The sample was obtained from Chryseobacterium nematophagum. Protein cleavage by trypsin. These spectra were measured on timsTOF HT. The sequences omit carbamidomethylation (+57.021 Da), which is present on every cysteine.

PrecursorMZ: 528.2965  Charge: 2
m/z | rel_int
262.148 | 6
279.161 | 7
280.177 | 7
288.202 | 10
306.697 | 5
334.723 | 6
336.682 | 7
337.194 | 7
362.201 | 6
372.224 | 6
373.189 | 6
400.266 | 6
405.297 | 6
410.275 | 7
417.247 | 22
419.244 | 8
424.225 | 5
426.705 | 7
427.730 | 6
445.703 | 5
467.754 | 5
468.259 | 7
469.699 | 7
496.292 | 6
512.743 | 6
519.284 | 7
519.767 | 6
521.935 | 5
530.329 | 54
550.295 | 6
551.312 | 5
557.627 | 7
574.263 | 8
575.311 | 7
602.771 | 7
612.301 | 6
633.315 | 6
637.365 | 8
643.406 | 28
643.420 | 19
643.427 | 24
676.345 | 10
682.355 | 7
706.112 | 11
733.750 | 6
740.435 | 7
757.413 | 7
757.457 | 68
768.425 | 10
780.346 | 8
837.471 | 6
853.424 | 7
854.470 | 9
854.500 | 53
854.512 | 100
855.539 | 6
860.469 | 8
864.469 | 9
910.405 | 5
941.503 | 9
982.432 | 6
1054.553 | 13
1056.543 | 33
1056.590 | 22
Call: SNPNIIELR 0.99
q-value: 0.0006
Residues whose order the peaks leave open: S1-N2, L8-R9
Marked peaks: 288.202 y2, 417.247 y3, 419.244 y7-NH3^2+, 519.284 parent-H2O^2+, 530.329 y4, 643.420 y5, 740.435 y6-NH3, 757.457 y6, 837.471 y7-NH3, 854.512 y7